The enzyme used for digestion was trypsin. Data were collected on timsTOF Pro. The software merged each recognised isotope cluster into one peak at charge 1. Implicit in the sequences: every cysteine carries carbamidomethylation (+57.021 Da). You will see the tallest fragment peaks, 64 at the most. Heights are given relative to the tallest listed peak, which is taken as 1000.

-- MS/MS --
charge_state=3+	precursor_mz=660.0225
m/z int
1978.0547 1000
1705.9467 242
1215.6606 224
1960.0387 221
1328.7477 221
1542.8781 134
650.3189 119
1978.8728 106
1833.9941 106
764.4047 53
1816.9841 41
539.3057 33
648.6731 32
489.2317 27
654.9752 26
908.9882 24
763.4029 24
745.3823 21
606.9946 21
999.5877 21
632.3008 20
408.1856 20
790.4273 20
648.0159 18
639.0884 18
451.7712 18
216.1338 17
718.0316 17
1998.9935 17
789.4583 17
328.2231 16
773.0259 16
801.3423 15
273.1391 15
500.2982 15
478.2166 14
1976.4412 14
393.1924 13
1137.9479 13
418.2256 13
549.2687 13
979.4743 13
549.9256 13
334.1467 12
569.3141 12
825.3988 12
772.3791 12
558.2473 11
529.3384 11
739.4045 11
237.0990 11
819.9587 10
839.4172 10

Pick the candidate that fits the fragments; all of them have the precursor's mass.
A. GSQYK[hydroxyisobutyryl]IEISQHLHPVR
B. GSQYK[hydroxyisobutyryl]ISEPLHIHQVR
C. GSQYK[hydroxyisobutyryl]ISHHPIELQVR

GSQYK[hydroxyisobutyryl]ISEPLHIHQVR, option B.

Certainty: 0.90
Ion assignments:
328.2231 internal K[hydroxyisobutyryl]I
451.7712 y7^2
500.2982 y8^2
539.3057 y4
632.3008 b5-H2O
650.3189 b5
745.3823 b6-H2O
763.4029 b6
789.4583 y6
908.9882 y14-NH3^2
979.4743 b8
999.5877 y8
1215.6606 y10
1328.7477 y11
1542.8781 y12
1705.9467 y13
1816.9841 y14-NH3
1833.9941 y14
1978.0547 p